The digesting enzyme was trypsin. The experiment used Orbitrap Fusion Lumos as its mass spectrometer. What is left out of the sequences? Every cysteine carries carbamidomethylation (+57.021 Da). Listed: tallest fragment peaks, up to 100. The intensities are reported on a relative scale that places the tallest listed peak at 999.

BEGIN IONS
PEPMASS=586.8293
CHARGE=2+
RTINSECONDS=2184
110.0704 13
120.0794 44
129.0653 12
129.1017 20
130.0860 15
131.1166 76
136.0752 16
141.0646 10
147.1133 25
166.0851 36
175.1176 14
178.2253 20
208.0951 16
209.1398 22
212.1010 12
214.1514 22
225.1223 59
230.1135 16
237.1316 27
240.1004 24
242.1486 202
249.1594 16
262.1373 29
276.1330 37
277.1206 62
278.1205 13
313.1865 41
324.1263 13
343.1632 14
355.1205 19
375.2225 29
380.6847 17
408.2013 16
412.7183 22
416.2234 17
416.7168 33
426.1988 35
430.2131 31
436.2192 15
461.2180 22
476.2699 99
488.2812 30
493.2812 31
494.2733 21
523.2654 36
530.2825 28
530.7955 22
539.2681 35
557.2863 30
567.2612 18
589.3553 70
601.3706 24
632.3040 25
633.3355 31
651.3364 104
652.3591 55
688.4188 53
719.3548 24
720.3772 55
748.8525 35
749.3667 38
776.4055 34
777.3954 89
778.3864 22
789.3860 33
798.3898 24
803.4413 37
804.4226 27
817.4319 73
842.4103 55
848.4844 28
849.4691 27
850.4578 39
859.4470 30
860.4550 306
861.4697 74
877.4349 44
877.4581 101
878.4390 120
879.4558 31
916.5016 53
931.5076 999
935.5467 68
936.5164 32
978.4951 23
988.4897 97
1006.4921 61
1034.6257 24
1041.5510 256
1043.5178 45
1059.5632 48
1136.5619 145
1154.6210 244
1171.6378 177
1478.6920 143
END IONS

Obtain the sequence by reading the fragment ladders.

The precursor ion at m/z 586.8293 carries charge 2+, so its neutral mass is 1171.644 Da.

In the y series, reading runs from the C-terminus and begins at water plus a proton (19.018):
y1 147.1133: +128.0955 = K
y2 262.1373: +115.0240 = D
y3 375.2225: +113.0852 = L/I
y4 476.2699: +101.0474 = T
y5 589.3553: +113.0854 = L/I
y6 688.4188: +99.0635 = V
y7 803.4413: +115.0225 = D
y? 931.5076: +128.0663 = a gap that fits Q, or A + G (order open)
y? 1059.5632: +128.0556 = Q
MH+ exceeds the last y ion by 113.09, corresponding to L/I

b fragments, read from the N-terminus, starting with one proton (1.007):
b2 242.1486: +241.1413 = a gap that fits L/I + Q (order open)
b3 313.1865: +71.0379 = A

Given the precursor mass, the b ion at 313.1865 and the y ion at 803.4413 break bonds that are 57.03 apart: G

matched_peptide = IQAGDVITIDK; calculated_mass = 1171.645 Da. Telling L from I takes more than these masses.

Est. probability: 0.99
Annotated peaks: 129.1017 [y1-H2O+], 130.0860 [y1-NH3+], 147.1133 [y1+], 214.1514 [a2+], 225.1223 [b2-NH3+], 242.1486 [b2+], 262.1373 [y2+], 313.1865 [b3+], 375.2225 [y3+], 476.2699 [y4+], 530.2825 [y10++], 589.3553 [y5+], 688.4188 [y6+], 803.4413 [y7+], 931.5076 [y9+], 1041.5510 [y10-H2O+], 1059.5632 [y10+]